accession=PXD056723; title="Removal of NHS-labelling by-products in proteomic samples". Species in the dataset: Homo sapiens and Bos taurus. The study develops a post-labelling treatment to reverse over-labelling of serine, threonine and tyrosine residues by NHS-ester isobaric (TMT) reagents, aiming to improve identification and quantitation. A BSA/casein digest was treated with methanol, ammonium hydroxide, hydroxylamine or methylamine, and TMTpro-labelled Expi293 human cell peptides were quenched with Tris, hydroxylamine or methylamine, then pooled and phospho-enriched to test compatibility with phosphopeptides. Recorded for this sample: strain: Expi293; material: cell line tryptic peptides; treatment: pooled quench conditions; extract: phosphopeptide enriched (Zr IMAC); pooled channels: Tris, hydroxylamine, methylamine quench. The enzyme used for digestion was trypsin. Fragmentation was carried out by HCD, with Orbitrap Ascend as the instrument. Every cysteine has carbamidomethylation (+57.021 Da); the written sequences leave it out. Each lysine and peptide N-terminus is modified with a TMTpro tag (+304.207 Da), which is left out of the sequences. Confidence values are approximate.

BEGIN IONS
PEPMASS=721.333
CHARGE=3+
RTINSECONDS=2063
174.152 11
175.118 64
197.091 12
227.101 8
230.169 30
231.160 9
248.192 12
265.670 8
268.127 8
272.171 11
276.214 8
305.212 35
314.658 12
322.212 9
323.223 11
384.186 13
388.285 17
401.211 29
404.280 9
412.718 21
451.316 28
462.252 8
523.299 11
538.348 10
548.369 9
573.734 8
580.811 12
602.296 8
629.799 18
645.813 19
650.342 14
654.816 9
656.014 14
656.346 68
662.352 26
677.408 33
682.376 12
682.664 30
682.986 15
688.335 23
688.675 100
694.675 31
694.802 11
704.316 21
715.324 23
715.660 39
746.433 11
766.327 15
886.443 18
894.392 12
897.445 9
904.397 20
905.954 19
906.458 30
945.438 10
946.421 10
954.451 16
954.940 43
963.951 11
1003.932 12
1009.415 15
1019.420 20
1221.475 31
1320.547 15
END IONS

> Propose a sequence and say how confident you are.
#1 RS[+79.9663]LTVSDDAESSEPER | almost certain, 99%

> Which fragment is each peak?
175.118 -> y1; 231.160 -> b1++; 265.670 -> b2-H3PO4++; 305.212 -> intact tag; 314.658 -> b2++; 322.212 -> b3-H3PO4++; 384.186 -> y3-NH3; 401.211 -> y3; 412.718 -> b4-H2O++; 462.252 -> b5-H2O++; 523.299 -> b7-H3PO4++; 580.811 -> b8-H3PO4++; 629.799 -> b8++; 688.675 -> precursor-H3PO4+++; 704.316 -> y6; 715.324 -> precursor-H2O+++; 715.660 -> precursor-NH3+++; 904.397 -> y8; 1019.420 -> y9; 1221.475 -> y11; 1320.547 -> y12